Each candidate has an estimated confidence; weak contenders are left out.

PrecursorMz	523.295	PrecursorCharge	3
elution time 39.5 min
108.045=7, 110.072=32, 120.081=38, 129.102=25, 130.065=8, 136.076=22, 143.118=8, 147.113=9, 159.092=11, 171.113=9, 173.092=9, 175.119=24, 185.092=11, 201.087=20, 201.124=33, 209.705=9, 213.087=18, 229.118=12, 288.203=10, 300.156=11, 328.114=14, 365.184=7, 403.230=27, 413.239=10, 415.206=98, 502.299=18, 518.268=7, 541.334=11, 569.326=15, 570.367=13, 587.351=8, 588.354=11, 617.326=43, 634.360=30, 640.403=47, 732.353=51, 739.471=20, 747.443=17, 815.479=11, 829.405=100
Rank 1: VKIEVAVPDDVVER
Assignment confidence: confident, 98%
Mods: none
Formula: C69H118N18O23
Calculated mass: 1566.8617 Da
Matched intensity: 60%
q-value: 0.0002
Species: Cupriavidus necator
Measured neutral mass: 1566.863 Da
Ion assignments:
  143.118 internal VA-CO
  171.113 internal VA
  175.119 y1
  185.092 internal PD-CO
  201.124 internal EV-CO
  213.087 internal PD
  229.118 internal EV
  328.114 internal PDD
  403.230 y3
  415.206 y7++
  502.299 y4
  617.326 y5
  640.403 b6
  732.353 y6
  739.471 b7
  829.405 y7
Likely interfering peptide: EAVLGLVAM[Oxidation]K (2+, m/z 523.80): y1 147.113, b2 201.087, b3 300.156, y3 365.184, b4 413.239, y6 634.360, y7 747.443

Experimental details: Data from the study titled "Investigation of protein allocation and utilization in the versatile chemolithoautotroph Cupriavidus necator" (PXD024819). The specimen is from Cupriavidus necator H16. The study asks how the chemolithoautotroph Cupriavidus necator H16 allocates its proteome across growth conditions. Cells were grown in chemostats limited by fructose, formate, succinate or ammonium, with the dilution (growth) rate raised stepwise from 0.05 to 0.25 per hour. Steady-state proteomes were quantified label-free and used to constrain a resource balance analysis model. Sample conditions: strain: H16 (DSM 428); genome: GCA_000009285.2; material: whole cells; setting: chemostat steady state; medium: minimal medium, ammonium limitation (fructose carbon source); dilution rate: 0.25 per hour. Cleavage enzyme: trypsin. The spectra come from Q Exactive HF, and fragmentation was by HCD.